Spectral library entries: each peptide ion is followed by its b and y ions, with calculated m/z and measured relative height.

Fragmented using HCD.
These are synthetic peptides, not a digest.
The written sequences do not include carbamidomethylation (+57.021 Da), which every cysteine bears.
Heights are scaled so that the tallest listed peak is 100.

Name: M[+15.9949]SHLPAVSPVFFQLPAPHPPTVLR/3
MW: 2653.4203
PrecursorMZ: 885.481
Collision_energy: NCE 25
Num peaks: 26
372.134 7 b3
458.772 5 y8^2+
485.218 25 b4
518.268 2 b10^2+
542.817 13 y10^2+
591.802 8 b11^2+
599.359 3 y11^2+
665.337 5 b12^2+
682.425 10 y6
729.366 7 b13^2+
752.376 5 b7
785.908 10 b14^2+
839.408 3 b8
908.517 7 y16^2+
916.536 5 y8
952.033 5 y17^2+
987.009 8 b18^2+
1001.567 2 y18^2+
1035.529 4 b10
1035.535 4 b19^2+
1084.626 28 y10
1085.612 100 y20^2+
1142.154 9 y21^2+
1182.598 3 b11
1197.710 2 y11
1570.809 5 b14

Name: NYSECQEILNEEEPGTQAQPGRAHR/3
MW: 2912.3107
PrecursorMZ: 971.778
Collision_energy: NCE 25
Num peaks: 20
175.119 7 y1
278.114 46 b2
347.199 36 y6^2+
365.146 16 b3
411.228 9 y7^2+
446.747 6 y8^2+
494.188 8 b4
638.337 66 y12^2+
702.858 15 y13^2+
767.379 18 y14^2+
831.901 15 y15^2+
888.922 72 y16^2+
911.320 10 b7
945.464 100 y17^2+
1002.006 42 y18^2+
1066.528 41 y19^2+
1130.557 25 y20^2+
1210.572 59 y21^2+
1275.094 39 y22^2+
1318.609 87 y23^2+

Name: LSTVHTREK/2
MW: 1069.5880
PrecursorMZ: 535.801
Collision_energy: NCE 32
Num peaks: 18
147.113 28 y1
201.123 19 b2
267.156 3 y4^2+
302.171 8 b3
335.685 36 y5^2+
385.219 16 y6^2+
432.257 10 y3
435.743 45 y7^2+
462.749 9 b8^2+
479.259 81 y8^2+
533.304 39 y4
538.298 7 b5
670.363 100 y5
769.432 29 y6
795.447 8 b7
870.479 32 y7
924.490 2 b8
957.511 17 y8

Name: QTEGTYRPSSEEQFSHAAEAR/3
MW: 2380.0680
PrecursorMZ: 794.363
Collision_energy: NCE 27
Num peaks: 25
175.119 12 y1
230.114 10 b2
246.156 69 y2
327.670 28 y6^2+
371.186 11 y7^2+
444.720 19 y8^2+
446.236 25 y4
508.749 19 y9^2+
517.273 48 y5
573.270 7 y10^2+
654.332 36 y6
741.364 72 y7
773.350 28 y14^2+
851.401 17 y15^2+
888.432 39 y8
932.908 38 b16^2+
932.932 38 y16^2+
968.427 12 b17^2+
1011.967 71 y18^2+
1016.491 8 y9
1068.467 30 b19^2+
1076.488 100 y19^2+
1127.012 42 y20^2+
1145.533 7 y10
1365.592 9 b12

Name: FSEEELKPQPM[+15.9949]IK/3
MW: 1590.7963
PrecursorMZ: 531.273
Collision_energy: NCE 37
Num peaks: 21
147.113 19 y1
235.108 20 b2
252.646 1 y4^2+
260.197 13 y2
364.150 2 b3
365.202 8 y6^2+
407.232 4 y3
429.249 7 y7^2+
485.791 4 y8^2+
504.285 100 y4
550.313 5 y9^2+
614.834 9 y10^2+
622.235 1 b5
632.344 3 y5
679.355 7 y11^2+
722.871 13 y12^2+
729.396 90 y6
857.491 18 y7
970.575 6 y8
1099.618 4 y9
1228.661 2 y10

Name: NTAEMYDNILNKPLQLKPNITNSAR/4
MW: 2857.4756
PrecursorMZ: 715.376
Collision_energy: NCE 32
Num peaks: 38
175.119 6 y1
216.098 46 b2
287.135 7 b3
333.188 1 y3
416.178 6 b4
436.733 11 y8^2+
447.231 3 y4
484.616 2 y13^3+
500.780 6 y9^2+
527.314 1 y14^3+
548.279 7 y5
557.322 1 y10^2+
603.023 3 y16^3+
621.352 3 y11^2+
640.718 1 y17^3+
661.363 5 y6
677.894 3 y12^2+
678.732 6 y18^3+
717.074 11 y19^3+
726.420 41 y13^2+
771.429 16 y20^3+
775.406 5 y7
790.468 12 y14^2+
815.109 12 y21^3+
847.489 19 y15^2+
858.123 11 y22^3+
872.458 100 y8
881.802 11 y23^3+
904.031 30 y16^2+
960.573 5 y17^2+
1000.553 9 y9
1017.595 9 y18^2+
1075.108 10 y19^2+
1113.637 6 y10
1156.640 6 y20^2+
1222.160 2 y21^2+
1241.696 3 y11
1451.833 7 y13

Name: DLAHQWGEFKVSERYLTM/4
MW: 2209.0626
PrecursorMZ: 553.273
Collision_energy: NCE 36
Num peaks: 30
150.058 86 y1
229.118 100 b2
251.106 15 y2
283.140 1 b5^2+
300.155 1 b3
404.690 1 b7^2+
437.214 4 b4
469.212 1 b8^2+
561.946 3 b14^3+
563.800 2 y9^2+
565.273 5 b5
616.301 3 b15^3+
637.334 3 y10^2+
637.645 4 y15^3+
653.995 3 b16^3+
656.328 3 b11^2+
661.324 7 y16^3+
683.354 1 y5
687.678 1 b17^3+
730.366 5 y12^2+
808.374 2 b7
812.397 2 y6
823.406 4 y13^2+
887.435 3 y14^2+
899.429 7 y7
937.416 3 b8
980.489 1 b16^2+
998.498 5 y8
1084.485 1 b9
1126.593 1 y9

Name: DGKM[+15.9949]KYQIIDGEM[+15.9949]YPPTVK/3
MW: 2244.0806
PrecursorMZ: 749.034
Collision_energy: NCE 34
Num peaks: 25
147.113 24 y1
173.056 4 b2
246.181 8 y2
301.151 7 b3
347.229 3 y3
434.205 7 b7^2+
444.282 15 y4
448.186 3 b4
490.742 6 y8^2+
490.747 6 b8^2+
541.334 100 y5
547.289 3 b9^2+
697.835 2 b12^2+
704.398 14 y6
739.344 5 b6
851.433 5 y7
867.403 7 b7
899.458 2 y15^2+
980.476 9 y8
980.487 9 b8
1037.497 7 y9
1093.571 2 b9
1152.524 12 y10
1265.608 3 y11
1265.620 3 b11

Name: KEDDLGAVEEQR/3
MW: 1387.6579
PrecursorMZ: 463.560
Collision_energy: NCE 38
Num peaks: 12
175.119 43 y1
258.145 9 b2
303.178 51 y2
373.172 14 b3
432.220 41 y3
488.199 29 b4
561.263 100 y4
658.304 23 b6
660.331 27 y5
729.341 31 b7
788.390 8 y7
828.410 9 b8

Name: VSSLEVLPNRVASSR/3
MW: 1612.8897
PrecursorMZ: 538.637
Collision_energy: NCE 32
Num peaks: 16
175.119 3 y1
187.108 12 b2
274.140 1 b3
395.220 1 y7^2+
420.220 2 y4
443.746 28 y8^2+
500.288 27 y9^2+
516.266 3 b5
519.289 1 y5
549.823 54 y10^2+
614.344 86 y11^2+
615.335 11 b6
670.886 34 y12^2+
714.402 100 y13^2+
757.918 92 y14^2+
886.485 1 y8